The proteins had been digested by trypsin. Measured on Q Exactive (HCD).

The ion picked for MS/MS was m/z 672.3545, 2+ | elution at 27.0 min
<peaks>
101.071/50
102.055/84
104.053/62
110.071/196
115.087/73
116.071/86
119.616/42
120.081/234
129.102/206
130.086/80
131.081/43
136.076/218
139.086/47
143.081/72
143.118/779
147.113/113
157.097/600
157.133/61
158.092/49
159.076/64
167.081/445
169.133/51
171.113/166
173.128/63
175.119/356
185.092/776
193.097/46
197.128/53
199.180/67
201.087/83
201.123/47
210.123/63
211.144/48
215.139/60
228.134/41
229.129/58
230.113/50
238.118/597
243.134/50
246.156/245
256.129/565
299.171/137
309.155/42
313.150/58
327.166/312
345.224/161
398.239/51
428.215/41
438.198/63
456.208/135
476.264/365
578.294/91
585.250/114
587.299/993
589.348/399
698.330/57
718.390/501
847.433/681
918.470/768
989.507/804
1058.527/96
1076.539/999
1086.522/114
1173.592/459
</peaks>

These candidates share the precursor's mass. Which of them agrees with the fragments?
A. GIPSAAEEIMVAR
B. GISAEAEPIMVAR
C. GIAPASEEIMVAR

A. Per candidate, the matched b and y ions number 13 for A, 8 for B and 10 for C.

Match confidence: near certain, 99%
Ions assigned: 102.055 [E immonium], 104.053 [M immonium], 115.087 [internal-AA-CO], 131.081 [internal-SA-CO], 143.081 [internal-AA], 143.118 [a2], 157.097 [internal-PS-CO], 158.092 [y1-NH3], 159.076 [internal-SA], 167.081 [internal-PS-H2O], 171.113 [b2], 175.119 [y1], 185.092 [internal-PS], 201.087 [internal-AE], 211.144 [internal-IP], 215.139 [internal-EI-CO], 229.129 [y2-NH3], 230.113 [internal-SAA], 238.118 [internal-PSA-H2O], 243.134 [internal-EI], 246.156 [y2], 256.129 [internal-PSA], 327.166 [internal-PSAA], 345.224 [y3], 456.208 [internal-PSAAE], 476.264 [y4], 578.294 [y11-H2O^2], 585.250 [internal-PSAAEE], 587.299 [y11^2], 589.348 [y5], 718.390 [y6], 847.433 [y7], 918.470 [y8], 989.507 [y9], 1058.527 [y10-H2O], 1076.539 [y10], 1173.592 [y11]